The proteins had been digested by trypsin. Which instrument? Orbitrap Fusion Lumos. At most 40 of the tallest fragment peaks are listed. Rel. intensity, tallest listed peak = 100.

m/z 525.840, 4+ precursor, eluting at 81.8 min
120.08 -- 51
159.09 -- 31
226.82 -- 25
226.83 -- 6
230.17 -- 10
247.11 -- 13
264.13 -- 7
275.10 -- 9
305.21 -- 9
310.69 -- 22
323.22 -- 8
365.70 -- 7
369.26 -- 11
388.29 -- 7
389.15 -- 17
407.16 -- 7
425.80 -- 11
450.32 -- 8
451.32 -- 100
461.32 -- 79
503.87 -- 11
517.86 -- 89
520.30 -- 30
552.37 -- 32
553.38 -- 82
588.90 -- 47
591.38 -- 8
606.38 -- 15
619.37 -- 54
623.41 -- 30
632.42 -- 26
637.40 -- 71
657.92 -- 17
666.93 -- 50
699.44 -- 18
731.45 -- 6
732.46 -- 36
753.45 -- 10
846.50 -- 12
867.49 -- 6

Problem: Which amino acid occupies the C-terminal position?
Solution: Lysine (K)

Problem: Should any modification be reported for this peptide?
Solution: Reportable modification: yes; a TMTpro tag on the N-terminus, a TMTpro tag on K1 and a TMTpro tag on K11.

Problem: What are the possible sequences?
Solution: (tmtpro)-K(tmtpro)LAIAASSLWK(tmtpro) (0.99)

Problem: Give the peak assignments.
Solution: imm. W at 159.09, cleaved tag at 305.21, y2-NH3++ at 310.69, b1++ at 369.26, b2++ at 425.80, y1+ at 451.32, b3++ at 461.32, b4++ at 517.86, b5++ at 553.38, b6++ at 588.90, b7-H2O++ at 623.41, b7++ at 632.42, y2+ at 637.40, b8-H2O++ at 666.93